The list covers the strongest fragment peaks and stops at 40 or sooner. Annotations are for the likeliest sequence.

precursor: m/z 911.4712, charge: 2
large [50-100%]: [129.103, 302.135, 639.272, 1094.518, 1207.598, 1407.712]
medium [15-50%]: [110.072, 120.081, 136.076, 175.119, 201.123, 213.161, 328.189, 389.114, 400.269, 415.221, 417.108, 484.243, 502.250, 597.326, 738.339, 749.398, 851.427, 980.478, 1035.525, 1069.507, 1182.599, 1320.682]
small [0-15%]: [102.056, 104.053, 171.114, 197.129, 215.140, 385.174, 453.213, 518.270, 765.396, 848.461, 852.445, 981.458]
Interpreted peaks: {"E immonium": 102.056, "Y immonium": 136.076, "y1": 175.119, "internal-IS": 201.123, "internal-VI": 213.161, "b3": 302.135, "internal-DVI": 328.189, "b4": 415.221, "y3": 453.213, "b5-H2O": 484.243, "b5": 502.250, "b6-H2O": 597.326, "y5": 639.272, "y6": 738.339, "y7": 851.427, "y8": 980.478, "y9": 1094.518, "y10": 1207.598, "y11": 1320.682, "y12": 1407.712}
Candidate: SDVISILNELVGEYDR (99%)
Mods: none
Calculated mass: 1820.9156 Da
Explained intensity: 64%
Order taken from the database: S1-V3, G12-E13, Y14-D15

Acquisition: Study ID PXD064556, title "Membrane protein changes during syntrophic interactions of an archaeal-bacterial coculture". Organisms in this study: Nitratidesulfovibrio vulgaris str. Hildenborough and Methanococcus maripaludis S2. The sample: treatment: monoculture; material: whole cells; medium: CCMA medium, anaerobic, 37 °C; time: stationary phase. For digestion, trypsin was used. Recorded with HCD fragmentation (instrument: Orbitrap Exploris 480).